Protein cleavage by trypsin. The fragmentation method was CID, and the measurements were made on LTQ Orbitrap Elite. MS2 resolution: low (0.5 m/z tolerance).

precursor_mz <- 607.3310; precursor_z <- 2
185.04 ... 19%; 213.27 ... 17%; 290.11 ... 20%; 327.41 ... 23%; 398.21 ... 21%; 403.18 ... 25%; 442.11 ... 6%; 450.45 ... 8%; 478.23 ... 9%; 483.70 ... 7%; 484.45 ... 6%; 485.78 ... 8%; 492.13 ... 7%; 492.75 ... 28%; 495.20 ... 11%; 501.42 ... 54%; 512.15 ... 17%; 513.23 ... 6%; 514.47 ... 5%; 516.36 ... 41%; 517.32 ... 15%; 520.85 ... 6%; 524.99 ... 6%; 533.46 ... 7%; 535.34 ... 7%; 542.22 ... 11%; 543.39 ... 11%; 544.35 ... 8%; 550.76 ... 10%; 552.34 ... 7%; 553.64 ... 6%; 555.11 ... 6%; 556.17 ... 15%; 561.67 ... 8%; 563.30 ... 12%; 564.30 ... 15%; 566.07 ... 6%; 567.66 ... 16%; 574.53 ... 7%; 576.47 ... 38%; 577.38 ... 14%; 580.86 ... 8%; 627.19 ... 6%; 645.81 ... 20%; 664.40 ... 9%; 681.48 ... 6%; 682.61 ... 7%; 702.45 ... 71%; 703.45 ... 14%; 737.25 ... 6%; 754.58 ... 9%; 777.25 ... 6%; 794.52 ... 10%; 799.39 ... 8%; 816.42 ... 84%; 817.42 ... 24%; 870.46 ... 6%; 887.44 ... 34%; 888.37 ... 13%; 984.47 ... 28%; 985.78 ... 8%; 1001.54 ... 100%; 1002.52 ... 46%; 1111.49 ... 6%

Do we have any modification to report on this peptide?
No, nothing to report.

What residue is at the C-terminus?
Arginine (R).

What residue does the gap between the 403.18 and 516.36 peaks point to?
Peak-to-peak difference 113.18; matches leucine or isoleucine (L/I), residue mass 113.08.

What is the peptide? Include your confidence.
{"LVNANGELLDR": "99%"}

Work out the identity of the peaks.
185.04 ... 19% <a2>; 213.27 ... 17% <b2>; 290.11 ... 20% <y2>; 327.41 ... 23% <b3>; 398.21 ... 21% <b4>; 403.18 ... 25% <y3>; 442.11 ... 6% <?>; 450.45 ... 8% <?>; 478.23 ... 9% <?>; 483.70 ... 7% <?>; 484.45 ... 6% <?>; 485.78 ... 8% <?>; 492.13 ... 7% <?>; 492.75 ... 28% <?>; 495.20 ... 11% <b5-NH3>; 501.42 ... 54% <y9++>; 512.15 ... 17% <b5>; 513.23 ... 6% <b5 iso1>; 514.47 ... 5% <?>; 516.36 ... 41% <y4>; 517.32 ... 15% <y4 iso1>; 520.85 ... 6% <?>; 524.99 ... 6% <?>; 533.46 ... 7% <?>; 535.34 ... 7% <?>; 542.22 ... 11% <?>; 543.39 ... 11% <?>; 544.35 ... 8% <?>; 550.76 ... 10% <y10++>; 552.34 ... 7% <b6-NH3>; 553.64 ... 6% <?>; 555.11 ... 6% <?>; 556.17 ... 15% <?>; 561.67 ... 8% <?>; 563.30 ... 12% <?>; 564.30 ... 15% <?>; 566.07 ... 6% <?>; 567.66 ... 16% <?>; 574.53 ... 7% <?>; 576.47 ... 38% <?>; 577.38 ... 14% <?>; 580.86 ... 8% <?>; 627.19 ... 6% <?>; 645.81 ... 20% <?>; 664.40 ... 9% <?>; 681.48 ... 6% <b7-NH3>; 682.61 ... 7% <?>; 702.45 ... 71% <y6>; 703.45 ... 14% <y6 iso1>; 737.25 ... 6% <?>; 754.58 ... 9% <?>; 777.25 ... 6% <?>; 794.52 ... 10% <b8-NH3>; 799.39 ... 8% <y7-NH3>; 816.42 ... 84% <y7>; 817.42 ... 24% <y7 iso1>; 870.46 ... 6% <y8-NH3>; 887.44 ... 34% <y8>; 888.37 ... 13% <y8 iso1>; 984.47 ... 28% <y9-NH3>; 985.78 ... 8% <?>; 1001.54 ... 100% <y9>; 1002.52 ... 46% <y9 iso1>; 1111.49 ... 6% <?>

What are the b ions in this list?
b2, b3, b4 and b5.